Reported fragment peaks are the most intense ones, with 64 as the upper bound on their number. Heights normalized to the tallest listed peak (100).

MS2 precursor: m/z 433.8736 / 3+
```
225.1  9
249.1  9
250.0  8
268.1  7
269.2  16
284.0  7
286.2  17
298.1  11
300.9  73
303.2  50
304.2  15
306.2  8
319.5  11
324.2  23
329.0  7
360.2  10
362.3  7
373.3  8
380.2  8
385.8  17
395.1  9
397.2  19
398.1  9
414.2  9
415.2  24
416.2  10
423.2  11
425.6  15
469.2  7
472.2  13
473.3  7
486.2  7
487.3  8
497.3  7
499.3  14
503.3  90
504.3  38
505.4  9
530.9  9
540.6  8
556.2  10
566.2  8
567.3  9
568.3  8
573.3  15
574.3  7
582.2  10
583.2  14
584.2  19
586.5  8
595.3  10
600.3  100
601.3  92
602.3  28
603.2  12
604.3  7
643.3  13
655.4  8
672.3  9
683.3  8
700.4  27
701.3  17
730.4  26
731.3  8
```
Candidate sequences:
* NYHGEVPAEQR, probability 0.99
Chemical formula: C55H82N18O19
Calculated mass: 1298.6004 Da
Precursor mass error: -1.1 ppm
Intensity explained: 42%
Backbone bonds with an ion: 5 of 10
Protein: DEAD-box ATP-dependent RNA helicase 39 (RH39, Q56X76)
Organism: Arabidopsis thaliana
Specificity: one end was not made by the enzyme
Residues the ladder does not order: N1-H3, E5-V6, A8-E9, Q10-R11
Ion assignments:
303.2: y2
503.3: y4
600.3: y5
300.9: y5++
415.2: b3
472.2: b4
700.4: b6
499.3: b9++
286.2: y2-NH3
414.2: y3-H2O
397.2: b3-H2O
504.3: y4 isotope

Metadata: The sample was sourced from Arabidopsis thaliana. Protease: trypsin. Acquisition details: instrument Orbitrap Fusion, fragmentation HCD. Fragments were measured at unit resolution, so match them within 0.5 m/z.